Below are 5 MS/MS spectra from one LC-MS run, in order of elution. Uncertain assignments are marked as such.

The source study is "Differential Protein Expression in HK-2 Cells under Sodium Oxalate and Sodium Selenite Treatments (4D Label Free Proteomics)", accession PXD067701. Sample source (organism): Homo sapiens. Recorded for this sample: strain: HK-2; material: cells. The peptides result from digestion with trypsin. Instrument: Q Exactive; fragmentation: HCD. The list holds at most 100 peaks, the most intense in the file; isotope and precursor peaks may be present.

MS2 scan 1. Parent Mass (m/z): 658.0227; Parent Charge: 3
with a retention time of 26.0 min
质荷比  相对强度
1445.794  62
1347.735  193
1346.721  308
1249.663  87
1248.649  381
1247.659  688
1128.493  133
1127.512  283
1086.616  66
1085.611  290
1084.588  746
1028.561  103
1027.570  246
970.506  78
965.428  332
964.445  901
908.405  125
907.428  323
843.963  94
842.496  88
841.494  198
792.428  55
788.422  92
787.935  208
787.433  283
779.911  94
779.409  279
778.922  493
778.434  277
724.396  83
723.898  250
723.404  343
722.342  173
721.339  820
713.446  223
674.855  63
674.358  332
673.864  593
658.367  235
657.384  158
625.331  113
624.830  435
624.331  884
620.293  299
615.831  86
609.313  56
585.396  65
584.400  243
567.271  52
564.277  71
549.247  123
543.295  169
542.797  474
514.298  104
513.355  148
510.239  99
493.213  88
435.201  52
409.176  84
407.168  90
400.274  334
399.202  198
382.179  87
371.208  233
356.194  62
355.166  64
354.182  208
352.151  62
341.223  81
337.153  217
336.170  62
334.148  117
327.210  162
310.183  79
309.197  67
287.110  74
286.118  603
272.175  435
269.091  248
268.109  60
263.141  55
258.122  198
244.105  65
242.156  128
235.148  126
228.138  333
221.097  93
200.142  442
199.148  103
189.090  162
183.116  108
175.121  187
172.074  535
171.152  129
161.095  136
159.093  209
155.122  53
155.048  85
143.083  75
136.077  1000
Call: NGNLQLHTDKGSFLKEK[Carbamyl]
Match probability: 0.20
Also possible: NGNLQLHTDKGSFLK[Carbamyl]EK 0.15; something else 0.65
Fragment annotation for the leading candidate: 155.048: b(2)-NH3 | 172.074: b(2) | 258.122: a(3) | 268.109: b(3)-H2O | 269.091: b(3)-NH3 | 286.118: b(3) | 371.208: a(4) | 382.179: b(4)-NH3 | 399.202: b(4) | 510.239: b(5)-NH3 | 624.331: b(12)-H2O²⁺ | 624.830: b(12)-H2O²⁺+i | 625.331: b(12)-H2O²⁺+2i | 723.404: y(12)²⁺ | 778.434: y(13)-H2O²⁺ | 778.922: y(13)-NH3²⁺ | 787.433: y(13)²⁺ | 787.935: y(13)²⁺+i | 843.963: y(14)²⁺ | 1445.794: y(12)

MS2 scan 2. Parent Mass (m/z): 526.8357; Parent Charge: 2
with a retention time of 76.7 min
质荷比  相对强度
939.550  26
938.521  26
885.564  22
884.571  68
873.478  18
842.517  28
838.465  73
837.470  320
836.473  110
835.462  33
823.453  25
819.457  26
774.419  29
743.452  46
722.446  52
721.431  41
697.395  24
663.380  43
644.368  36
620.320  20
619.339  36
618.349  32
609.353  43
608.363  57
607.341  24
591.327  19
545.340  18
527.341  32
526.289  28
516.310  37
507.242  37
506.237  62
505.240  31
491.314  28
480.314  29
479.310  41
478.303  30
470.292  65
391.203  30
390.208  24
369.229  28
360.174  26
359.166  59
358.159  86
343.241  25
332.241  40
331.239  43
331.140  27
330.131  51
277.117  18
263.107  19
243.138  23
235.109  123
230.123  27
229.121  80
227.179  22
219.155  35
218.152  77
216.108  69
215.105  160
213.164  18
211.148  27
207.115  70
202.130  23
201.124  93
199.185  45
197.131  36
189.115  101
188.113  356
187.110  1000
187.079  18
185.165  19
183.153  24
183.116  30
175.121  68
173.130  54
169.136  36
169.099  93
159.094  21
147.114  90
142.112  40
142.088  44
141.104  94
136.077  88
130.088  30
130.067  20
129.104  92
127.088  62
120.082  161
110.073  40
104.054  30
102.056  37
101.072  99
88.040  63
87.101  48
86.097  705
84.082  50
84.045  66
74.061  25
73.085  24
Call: LPVVQLLDR
Match probability: 0.45
Also possible: something else 0.55
Fragment annotation: 84.045: Q-NH3 immonium | 86.097: L/I immonium | 87.101: L/I immonium+i | 88.040: D immonium | 101.072: Q immonium | 175.121: y(1) | 183.153: a(2) | 211.148: b(2) | 470.292: y(8)²⁺ | 516.310: y(4) | 644.368: y(5) | 743.452: y(6) | 842.517: y(7) | 939.550: y(8)

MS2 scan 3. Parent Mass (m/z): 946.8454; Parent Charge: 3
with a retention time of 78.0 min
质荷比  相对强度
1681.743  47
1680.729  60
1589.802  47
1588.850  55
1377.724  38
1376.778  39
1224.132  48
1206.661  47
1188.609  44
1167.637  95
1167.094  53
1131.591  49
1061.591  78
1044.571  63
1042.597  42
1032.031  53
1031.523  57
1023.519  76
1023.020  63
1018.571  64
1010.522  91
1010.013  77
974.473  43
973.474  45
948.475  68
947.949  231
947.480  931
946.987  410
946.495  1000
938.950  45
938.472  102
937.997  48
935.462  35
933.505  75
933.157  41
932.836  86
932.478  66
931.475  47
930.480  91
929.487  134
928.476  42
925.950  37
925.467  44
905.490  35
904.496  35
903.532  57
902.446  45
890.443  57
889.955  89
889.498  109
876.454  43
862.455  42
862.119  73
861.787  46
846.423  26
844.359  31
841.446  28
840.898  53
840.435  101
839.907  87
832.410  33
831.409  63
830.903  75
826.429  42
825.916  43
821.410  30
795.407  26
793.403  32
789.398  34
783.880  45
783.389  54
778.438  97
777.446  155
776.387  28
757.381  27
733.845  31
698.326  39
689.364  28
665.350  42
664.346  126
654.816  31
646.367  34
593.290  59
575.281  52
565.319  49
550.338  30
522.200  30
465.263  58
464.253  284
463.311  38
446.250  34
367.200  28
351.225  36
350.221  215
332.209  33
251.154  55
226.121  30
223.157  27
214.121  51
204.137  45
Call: VIHLSNLPHSGYSDSAVLK[Carbamyl]LAEPYGK
Match probability: 0.35
Also possible: something else 0.65
Fragment annotation: 204.137: y(2) | 332.209: b(3)-H2O | 350.221: b(3) | 351.225: b(3)+i | 367.200: y(3) | 463.311: b(4) | 464.253: y(4) | 550.338: b(5) | 575.281: y(5)-H2O | 593.290: y(5) | 646.367: b(6)-H2O | 664.346: y(6) | 665.350: y(6)+i | 795.407: b(15)-H2O²⁺ | 830.903: b(16)-H2O²⁺ | 831.409: b(16)-H2O²⁺+i | 839.907: b(16)²⁺ | 1023.020: b(19)-NH3²⁺ | 1023.519: b(19)-NH3²⁺+i | 1031.523: b(19)²⁺ | 1032.031: b(19)²⁺+i | 1044.571: y(9)-NH3 | 1061.591: y(9) | 1188.609: y(22)²⁺ | 1589.802: b(15)-H2O

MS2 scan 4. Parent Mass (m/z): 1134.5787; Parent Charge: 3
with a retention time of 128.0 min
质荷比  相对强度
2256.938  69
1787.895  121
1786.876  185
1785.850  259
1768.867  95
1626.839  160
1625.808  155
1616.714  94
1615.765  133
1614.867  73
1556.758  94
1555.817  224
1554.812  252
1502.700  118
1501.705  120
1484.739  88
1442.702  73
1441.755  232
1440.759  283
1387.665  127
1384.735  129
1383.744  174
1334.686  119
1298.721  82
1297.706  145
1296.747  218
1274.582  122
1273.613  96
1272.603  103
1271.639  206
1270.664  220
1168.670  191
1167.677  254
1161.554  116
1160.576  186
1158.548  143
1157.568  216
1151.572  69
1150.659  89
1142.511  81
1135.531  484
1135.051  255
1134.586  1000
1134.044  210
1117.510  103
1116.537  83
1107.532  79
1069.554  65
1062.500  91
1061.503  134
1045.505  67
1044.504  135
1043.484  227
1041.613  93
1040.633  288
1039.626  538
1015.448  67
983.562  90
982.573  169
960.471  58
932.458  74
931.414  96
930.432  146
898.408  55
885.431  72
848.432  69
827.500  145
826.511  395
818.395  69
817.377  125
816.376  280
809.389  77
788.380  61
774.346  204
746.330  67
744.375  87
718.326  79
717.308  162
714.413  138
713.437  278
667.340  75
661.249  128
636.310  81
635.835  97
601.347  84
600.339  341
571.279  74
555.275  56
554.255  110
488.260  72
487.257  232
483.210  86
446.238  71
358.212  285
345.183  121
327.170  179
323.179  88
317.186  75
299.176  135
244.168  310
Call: GSSLPGPAC[Carbamidomethyl]AYVNLNIC[Carbamidomethyl]ANGSEQGGVLLLENPK with an M+2 precursor
Match probability: 0.98
Mods: carbamidomethylation on C9 and carbamidomethylation on C17 | Formula: C145H235N41O49S2
Fragment annotation: 244.168: y(2) | 327.170: b(4)-H2O | 345.183: b(4) | 358.212: y(3) | 487.257: y(4) | 488.260: y(4)+i | 600.339: y(5) | 601.347: y(5)+i | 667.340: b(8) | 826.511: y(7) | 898.408: b(10) | 982.573: y(9) | 1039.626: y(10) | 1040.633: y(10)+i | 1142.511: b(12)-H2O | 1150.659: y(11)-NH3 | 1167.677: y(11) | 1168.670: y(11)+i | 1274.582: b(13) | 1383.744: y(13) | 1387.665: b(14) | 1440.759: y(14) | 1441.755: y(14)+i | 1442.702: y(27)-NH3²⁺ | 1501.705: b(15) | 1502.700: b(15)+i | 1554.812: y(15) | 1555.817: y(15)+i | 1768.867: y(17)-NH3 | 1785.850: y(17)

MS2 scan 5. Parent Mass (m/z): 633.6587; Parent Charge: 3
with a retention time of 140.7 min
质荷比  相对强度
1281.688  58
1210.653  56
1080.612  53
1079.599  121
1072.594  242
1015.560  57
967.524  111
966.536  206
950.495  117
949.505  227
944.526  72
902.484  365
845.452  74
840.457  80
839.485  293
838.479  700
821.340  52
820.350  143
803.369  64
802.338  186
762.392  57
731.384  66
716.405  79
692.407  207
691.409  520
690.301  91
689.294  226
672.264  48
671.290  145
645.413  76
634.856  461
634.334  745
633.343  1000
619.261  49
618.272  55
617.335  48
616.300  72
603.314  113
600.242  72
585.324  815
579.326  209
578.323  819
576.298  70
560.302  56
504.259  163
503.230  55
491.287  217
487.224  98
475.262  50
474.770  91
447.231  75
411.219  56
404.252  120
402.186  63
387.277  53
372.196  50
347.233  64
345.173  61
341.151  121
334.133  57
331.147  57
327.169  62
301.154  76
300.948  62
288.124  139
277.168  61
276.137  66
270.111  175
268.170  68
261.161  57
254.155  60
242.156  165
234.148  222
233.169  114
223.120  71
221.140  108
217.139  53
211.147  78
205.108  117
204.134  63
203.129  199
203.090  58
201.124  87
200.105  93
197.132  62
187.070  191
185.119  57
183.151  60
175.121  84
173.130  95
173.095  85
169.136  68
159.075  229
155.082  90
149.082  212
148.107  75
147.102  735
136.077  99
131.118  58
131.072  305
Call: DATAQMAMLQFISSGLSK
Match probability: 0.99
Mods: none | Formula: C81H135N21O27S2 | Peptide ends: one end was not made by the enzyme
Fragment annotation: 155.082: int AT-H2O | 159.075: a(2) | 173.095: int AT | 173.130: int IS-CO | 187.070: b(2) | 200.105: int AQ | 201.124: int IS | 233.169: int FI-CO | 234.148: y(2) | 261.161: int FI | 270.111: b(3)-H2O | 276.137: int QF | 288.124: b(3) | 301.154: int TAQ | 331.147: int AQM | 341.151: b(4)-H2O | 347.233: y(3) | 402.186: int AQMA | 404.252: y(4) | 411.219: y(8)-NH3²⁺ | 474.770: y(9)-H2O²⁺ | 475.262: y(9)-NH3²⁺ | 487.224: b(5) | 491.287: y(5) | 560.302: y(6)-H2O | 578.323: y(6) | 579.326: y(6)+i | 600.242: b(6)-H2O | 618.272: b(6) | 671.290: b(7)-H2O | 672.264: b(7)-NH3 | 689.294: b(7) | 690.301: b(7)+i | 691.409: y(7) | 692.407: y(7)+i | 762.392: y(14)-NH3²⁺ | 802.338: b(8)-H2O | 820.350: b(8) | 838.479: y(8) | 839.485: y(8)+i | 949.505: y(9)-NH3 | 966.536: y(9) | 1079.599: y(10) | 1210.653: y(11) | 1281.688: y(12)